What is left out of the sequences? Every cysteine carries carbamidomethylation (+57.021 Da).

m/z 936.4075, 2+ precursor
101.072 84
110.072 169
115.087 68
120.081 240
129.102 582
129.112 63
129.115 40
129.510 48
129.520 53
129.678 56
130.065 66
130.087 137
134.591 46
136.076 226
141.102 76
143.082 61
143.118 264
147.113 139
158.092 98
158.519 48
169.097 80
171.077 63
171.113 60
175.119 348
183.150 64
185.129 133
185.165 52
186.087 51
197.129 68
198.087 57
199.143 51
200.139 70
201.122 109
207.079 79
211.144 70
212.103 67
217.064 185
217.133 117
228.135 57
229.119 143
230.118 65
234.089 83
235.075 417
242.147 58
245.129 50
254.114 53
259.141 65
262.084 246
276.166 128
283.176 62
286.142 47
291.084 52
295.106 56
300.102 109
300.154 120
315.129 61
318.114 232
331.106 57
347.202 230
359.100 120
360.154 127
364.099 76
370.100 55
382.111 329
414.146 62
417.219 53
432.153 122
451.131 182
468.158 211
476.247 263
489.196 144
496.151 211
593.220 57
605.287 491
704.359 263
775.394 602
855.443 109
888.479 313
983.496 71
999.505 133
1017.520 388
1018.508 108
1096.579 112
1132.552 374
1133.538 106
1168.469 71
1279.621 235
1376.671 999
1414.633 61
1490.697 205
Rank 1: M[+15.9949]SM[+15.9949]NPFDEIAVEEATR
Posterior probability: 0.99
Modified residues: oxidation on M1 and oxidation on M3
Chemical formula: C77H122N20O30S2
Monoisotopic mass: 1870.8077 Da
Bonds covered: 14 of 15
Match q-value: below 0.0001
Measured neutral mass: 1870.800 Da
Order taken from the database: M1-S2
Identified fragments: y(12) at 1376.671 | y(7) at 775.394 | y(5) at 605.287 | b(2) at 235.075 | y(9) at 1017.520 | y(10) at 1132.552 | y(1) at 175.119 | b(3) at 382.111 | y(8) at 888.479 | int AV-CO at 143.118 | y(6) at 704.359 | y(4) at 476.247 | int M[+15.9949]N at 262.084 | immonium F at 120.081 | y(11) at 1279.621 | b(3)-CH4SO at 318.114 | y(3) at 347.202 | b(4) at 496.151 | a(4) at 468.158 | y(13) at 1490.697 | b(2)-H2O at 217.064 | int PFDE at 489.196 | int VE at 229.119 | int IA at 185.129 | y(9)-H2O at 999.505 | y(2) at 276.166 | int PFD at 360.154 | b(4)-CH4SO at 432.153 | int AVE at 300.154 | int PF-CO at 217.133 | int VE-CO at 201.122 | y(1)-NH3 at 158.092 | int M[+15.9949]N-CO at 234.089 | a(2) at 207.079 | b(3)-H2O at 364.099 | b(10) at 1168.469 | int NP at 212.103 | y(2)-NH3 at 259.141 | b(2)-CH4SO at 171.077 | int AV at 171.113 | int PF at 245.129 | immonium R at 129.115

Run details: The origin of the sample is Bordetella bronchiseptica. Sample details: material: cells; medium: Stainer-Scholte medium. The proteins were cleaved with trypsin. Note that the instrument was Q Exactive.